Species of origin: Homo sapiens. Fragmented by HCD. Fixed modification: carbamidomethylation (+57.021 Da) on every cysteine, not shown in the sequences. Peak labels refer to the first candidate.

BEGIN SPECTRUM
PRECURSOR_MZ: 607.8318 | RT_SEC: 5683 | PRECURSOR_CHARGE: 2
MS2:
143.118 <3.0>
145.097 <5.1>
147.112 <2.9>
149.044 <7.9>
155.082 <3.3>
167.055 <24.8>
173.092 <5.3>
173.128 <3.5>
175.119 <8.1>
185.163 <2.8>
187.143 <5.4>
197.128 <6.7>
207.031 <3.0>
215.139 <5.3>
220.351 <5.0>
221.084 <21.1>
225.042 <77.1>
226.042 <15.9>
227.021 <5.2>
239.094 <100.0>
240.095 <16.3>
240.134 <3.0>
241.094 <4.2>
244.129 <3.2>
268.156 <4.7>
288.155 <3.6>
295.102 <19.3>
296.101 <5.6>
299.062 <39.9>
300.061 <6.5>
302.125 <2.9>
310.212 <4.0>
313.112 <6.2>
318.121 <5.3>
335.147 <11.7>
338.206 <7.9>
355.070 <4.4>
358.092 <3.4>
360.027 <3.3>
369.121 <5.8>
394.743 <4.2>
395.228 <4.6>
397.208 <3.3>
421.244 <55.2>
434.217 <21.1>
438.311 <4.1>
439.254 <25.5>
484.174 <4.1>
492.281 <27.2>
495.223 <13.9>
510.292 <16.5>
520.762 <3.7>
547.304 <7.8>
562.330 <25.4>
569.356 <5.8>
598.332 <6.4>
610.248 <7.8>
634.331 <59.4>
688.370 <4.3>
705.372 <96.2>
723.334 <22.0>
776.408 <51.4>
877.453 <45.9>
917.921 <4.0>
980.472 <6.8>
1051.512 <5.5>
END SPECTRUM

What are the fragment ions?
175.119 [y1 +R], 335.147 [y2 +C], 434.217 [y3 +V], 547.304 [y4 +L], 634.331 [y5 +S], 705.372 [y6 +A], 776.408 [y7 +A], 877.453 [y8 +T], 338.206 [b3 +[Gln->pyro-Glu]-QLI], 439.254 [b4 +T], 510.292 [b5 +A], 318.121 [y2-NH3], 421.244 [b4-H2O], 492.281 [b5-H2O], 197.128 [a2], 310.212 [a3], 145.097 [int(TA-CO)], 155.082 [int(TA-H2O)], 173.092 [int(TA)], 187.143 [int(IT-CO)], 215.139 [int(IT)], 244.129 [int(TAA)]

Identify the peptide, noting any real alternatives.
[Gln->pyro-Glu]-QLITAASLVCR - very strong

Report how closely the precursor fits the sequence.
theoretical_mz=607.8317; error=+0.1 ppm.

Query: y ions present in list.
y1, y2, y3, y4, y5, y6, y7 and y8.

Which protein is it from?
RuvB-like 2 (RUVBL2, Q9Y230), residues 404 to 414.

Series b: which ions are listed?
b3, b4 and b5.